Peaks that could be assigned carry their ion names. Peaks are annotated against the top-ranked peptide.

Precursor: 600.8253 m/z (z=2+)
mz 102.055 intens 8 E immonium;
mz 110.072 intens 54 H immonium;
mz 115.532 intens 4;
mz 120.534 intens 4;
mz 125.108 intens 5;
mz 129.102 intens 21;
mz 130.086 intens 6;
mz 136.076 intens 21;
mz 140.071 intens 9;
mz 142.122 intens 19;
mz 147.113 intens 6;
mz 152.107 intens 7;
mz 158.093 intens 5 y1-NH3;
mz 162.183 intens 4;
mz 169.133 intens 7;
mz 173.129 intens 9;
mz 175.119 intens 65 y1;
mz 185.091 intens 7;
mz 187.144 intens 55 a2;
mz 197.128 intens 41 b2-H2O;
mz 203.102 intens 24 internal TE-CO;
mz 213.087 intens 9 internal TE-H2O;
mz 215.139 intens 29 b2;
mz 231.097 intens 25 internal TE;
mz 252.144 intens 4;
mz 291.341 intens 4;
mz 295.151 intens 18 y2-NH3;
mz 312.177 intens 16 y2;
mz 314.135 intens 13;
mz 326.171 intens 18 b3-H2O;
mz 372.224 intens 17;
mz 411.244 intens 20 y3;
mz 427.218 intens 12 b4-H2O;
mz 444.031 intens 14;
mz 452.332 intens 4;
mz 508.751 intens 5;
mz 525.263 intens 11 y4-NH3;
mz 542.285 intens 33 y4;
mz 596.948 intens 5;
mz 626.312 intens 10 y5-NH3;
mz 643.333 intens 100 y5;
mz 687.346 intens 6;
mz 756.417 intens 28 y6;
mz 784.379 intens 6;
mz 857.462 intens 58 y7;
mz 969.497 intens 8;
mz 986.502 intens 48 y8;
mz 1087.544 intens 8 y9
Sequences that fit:
- LTETITMVHR (prob. 0.99)
Modifications: none
Molecular formula: C51H89N15O16S
Calculated monoisotopic mass: 1199.6332 Da
Mass error: +2.3 ppm
Bond coverage: 9 of 9

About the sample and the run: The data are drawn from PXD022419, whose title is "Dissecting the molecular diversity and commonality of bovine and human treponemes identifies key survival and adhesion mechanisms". Conditions of this sample: material: cell pellet. Digest: trypsin. Acquisition instrument: Q Exactive.